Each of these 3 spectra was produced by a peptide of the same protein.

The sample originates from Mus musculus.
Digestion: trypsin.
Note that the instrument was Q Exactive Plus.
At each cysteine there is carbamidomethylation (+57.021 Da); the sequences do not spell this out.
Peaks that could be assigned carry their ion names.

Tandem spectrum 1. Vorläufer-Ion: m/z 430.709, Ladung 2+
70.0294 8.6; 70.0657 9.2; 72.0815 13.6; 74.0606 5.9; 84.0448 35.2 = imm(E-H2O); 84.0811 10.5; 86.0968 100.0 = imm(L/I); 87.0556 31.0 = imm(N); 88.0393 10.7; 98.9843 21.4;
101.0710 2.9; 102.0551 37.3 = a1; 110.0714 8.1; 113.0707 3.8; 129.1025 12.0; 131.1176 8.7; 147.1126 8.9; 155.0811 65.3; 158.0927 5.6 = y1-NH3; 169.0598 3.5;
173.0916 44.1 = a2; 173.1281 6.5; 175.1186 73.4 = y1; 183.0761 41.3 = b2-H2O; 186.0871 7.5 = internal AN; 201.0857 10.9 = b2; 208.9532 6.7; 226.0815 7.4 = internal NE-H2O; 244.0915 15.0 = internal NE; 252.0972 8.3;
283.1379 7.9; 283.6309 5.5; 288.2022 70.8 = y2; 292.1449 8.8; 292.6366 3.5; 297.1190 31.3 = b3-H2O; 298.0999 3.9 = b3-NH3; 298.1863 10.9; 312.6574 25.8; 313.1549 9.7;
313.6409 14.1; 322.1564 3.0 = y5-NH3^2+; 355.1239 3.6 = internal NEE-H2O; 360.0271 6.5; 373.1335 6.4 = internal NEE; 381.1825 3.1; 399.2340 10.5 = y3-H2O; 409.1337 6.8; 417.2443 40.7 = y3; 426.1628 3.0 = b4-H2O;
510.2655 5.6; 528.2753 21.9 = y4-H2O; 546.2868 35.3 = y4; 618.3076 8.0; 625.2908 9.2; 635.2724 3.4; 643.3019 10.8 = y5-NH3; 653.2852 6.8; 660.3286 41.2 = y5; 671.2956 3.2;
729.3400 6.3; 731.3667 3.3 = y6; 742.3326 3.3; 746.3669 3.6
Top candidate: EANEELR
P(correct): 99%
Close rivals: none close

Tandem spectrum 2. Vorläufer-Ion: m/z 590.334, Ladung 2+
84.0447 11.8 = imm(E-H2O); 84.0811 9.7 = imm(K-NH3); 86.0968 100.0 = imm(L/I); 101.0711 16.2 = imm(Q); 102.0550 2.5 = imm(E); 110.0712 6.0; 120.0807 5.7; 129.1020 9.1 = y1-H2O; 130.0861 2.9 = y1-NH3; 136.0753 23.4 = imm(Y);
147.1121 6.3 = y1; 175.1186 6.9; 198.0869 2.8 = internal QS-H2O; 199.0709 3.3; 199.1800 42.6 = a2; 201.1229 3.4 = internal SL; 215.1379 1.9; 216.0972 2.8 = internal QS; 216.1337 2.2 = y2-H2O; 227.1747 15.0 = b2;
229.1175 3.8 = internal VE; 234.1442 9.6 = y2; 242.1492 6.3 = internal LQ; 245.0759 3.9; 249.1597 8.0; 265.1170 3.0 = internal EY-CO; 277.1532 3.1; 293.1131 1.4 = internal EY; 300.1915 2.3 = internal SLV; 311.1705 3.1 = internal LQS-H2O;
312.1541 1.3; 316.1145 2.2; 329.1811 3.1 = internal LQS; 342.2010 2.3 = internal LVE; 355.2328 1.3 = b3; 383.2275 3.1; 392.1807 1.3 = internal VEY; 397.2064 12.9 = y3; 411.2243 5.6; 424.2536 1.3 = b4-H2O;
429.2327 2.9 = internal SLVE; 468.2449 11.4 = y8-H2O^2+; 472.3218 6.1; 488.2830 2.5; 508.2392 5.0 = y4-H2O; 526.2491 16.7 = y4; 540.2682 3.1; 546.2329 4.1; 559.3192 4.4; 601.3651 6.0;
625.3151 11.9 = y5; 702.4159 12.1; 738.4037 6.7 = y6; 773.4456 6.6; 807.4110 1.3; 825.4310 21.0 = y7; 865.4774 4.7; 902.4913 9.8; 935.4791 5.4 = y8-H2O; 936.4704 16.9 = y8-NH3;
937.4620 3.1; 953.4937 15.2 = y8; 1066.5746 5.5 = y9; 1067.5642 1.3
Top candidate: ILQSLVEYSK
P(correct): 99%
Close rivals: none close
Another precursor seems to contribute: EDAYTEALLR (2+), giving 175.1186 is y1; 245.0759 is b2; 316.1145 is b3; 472.3218 is y4; 601.3651 is y5; 702.4159 is y6; 865.4774 is y7

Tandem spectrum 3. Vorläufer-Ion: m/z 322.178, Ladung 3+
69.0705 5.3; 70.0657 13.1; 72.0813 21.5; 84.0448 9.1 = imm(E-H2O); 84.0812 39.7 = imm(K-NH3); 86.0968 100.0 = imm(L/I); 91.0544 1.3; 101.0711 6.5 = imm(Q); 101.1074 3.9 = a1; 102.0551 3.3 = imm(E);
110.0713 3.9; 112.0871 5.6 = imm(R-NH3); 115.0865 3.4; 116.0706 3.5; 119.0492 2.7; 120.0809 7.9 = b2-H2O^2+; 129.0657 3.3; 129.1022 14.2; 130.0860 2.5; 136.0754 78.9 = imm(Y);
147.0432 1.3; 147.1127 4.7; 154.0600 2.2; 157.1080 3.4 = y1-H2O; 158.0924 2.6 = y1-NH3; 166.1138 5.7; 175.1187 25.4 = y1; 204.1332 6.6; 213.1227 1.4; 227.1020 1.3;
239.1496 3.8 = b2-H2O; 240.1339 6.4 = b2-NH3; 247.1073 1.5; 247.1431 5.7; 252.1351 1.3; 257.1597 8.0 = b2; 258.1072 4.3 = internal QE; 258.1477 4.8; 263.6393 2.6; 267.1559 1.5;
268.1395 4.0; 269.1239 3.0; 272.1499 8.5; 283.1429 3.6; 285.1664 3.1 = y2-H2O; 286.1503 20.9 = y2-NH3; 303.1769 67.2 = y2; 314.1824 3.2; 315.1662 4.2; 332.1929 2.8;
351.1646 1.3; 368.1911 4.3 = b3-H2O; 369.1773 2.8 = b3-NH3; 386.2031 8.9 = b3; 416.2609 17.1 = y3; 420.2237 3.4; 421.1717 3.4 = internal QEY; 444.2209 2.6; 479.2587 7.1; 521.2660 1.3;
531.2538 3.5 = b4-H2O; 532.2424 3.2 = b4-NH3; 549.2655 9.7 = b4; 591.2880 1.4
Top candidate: KQEYIQR
P(correct): 99%
Close rivals: none close

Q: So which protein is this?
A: Protein Hook homolog 2 (Hook2, Q7TMK6).

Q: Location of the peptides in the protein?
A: ILQSLVEYSK (75-84), KQEYIQR (128-134), EANEELR (416-422).

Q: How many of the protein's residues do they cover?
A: 24 of its 716 residues (3%).